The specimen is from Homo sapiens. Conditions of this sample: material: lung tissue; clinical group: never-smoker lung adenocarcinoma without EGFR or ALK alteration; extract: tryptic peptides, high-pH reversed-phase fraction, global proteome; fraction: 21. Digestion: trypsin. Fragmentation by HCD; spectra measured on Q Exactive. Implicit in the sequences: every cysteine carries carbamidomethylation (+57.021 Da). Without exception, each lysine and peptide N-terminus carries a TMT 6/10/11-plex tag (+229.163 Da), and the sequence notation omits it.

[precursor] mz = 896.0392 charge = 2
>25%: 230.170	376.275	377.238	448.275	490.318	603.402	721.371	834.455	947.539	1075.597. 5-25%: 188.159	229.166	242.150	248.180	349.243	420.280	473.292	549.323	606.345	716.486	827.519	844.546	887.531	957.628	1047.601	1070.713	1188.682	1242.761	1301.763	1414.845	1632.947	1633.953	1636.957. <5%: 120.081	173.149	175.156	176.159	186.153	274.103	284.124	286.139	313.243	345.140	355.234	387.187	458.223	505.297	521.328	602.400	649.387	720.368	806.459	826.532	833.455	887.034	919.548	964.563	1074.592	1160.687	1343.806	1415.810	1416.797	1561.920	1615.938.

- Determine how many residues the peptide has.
  Residues: 12.

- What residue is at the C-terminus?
  Lysine, i.e. K.

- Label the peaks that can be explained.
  [(230.170, "cleaved tag"), (721.371, "b(5)"), (834.455, "b(6)"), (490.318, "y(2)"), (1075.597, "b(8)"), (377.238, "b(1)"), (603.402, "y(3)"), (947.539, "b(7)"), (448.275, "b(2)"), (376.275, "y(1)"), (716.486, "y(4)"), (349.243, "a(1)"), (1188.682, "b(9)"), (844.546, "y(5)"), (549.323, "b(3)"), (957.628, "y(6)"), (1070.713, "y(7)"), (420.280, "a(2)"), (1301.763, "b(10)"), (887.531, "prec-NH3++"), (242.150, "IQ internal"), (1414.845, "y(11)"), (827.519, "y(5)-NH3"), (1047.601, "a(8)"), (606.345, "b(4)"), (1242.761, "y(9)"), (473.292, "y(2)-NH3"), (806.459, "a(6)"), (1343.806, "y(10)"), (355.234, "IIQ internal"), (521.328, "a(3)"), (274.103, "TGD internal"), (919.548, "a(7)"), (1415.810, "b(11)"), (345.140, "ATGD internal"), (887.034, "prec-H2O++"), (1160.687, "a(9)"), (120.081, "imm(F)"), (286.139, "GDI internal"), (387.187, "TGDI internal")]

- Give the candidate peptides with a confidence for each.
  FATGDIIQIINK
Certainty: high

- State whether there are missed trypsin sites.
  No, none.